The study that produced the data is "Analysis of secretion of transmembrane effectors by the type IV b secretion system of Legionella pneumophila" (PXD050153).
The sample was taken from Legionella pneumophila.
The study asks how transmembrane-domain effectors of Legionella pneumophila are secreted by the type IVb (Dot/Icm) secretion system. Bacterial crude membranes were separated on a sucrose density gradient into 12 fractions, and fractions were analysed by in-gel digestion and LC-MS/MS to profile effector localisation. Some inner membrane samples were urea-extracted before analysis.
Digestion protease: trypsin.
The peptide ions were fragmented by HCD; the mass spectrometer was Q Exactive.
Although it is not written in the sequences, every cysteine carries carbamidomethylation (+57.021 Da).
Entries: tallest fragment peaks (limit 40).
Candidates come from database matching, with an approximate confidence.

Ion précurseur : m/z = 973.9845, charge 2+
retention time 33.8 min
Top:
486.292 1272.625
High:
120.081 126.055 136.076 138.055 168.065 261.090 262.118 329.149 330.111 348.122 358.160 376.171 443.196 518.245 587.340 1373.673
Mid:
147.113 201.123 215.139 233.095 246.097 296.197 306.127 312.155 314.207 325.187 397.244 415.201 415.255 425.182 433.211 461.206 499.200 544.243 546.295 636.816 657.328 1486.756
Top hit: MESLLTPNNTQMTPLEK
Reliability: confident, 99%
Alternative assignments: n/a
Modifications: none | Chemical formula: C82H139N21O29S2 | Precursor error: +2.8 ppm | Matched intensity: 59% | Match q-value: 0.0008 | Measured neutral mass: 1945.954 Da | Order not fixed by the main ion series: M1-E2, P7-M12, P14-E16
Peak labels:
147.113 → y1
201.123 → internal-SL
215.139 → internal-LT
233.095 → a2
261.090 → b2
296.197 → internal-SLL-H2O
314.207 → internal-SLL
330.111 → b3-H2O
348.122 → b3
415.255 → internal-SLLT
433.211 → a4
443.196 → b4-H2O
461.206 → b4
486.292 → y4
587.340 → y5
636.816 → y11++
657.328 → b6-H2O
1272.625 → y11
1373.673 → y12
1486.756 → y13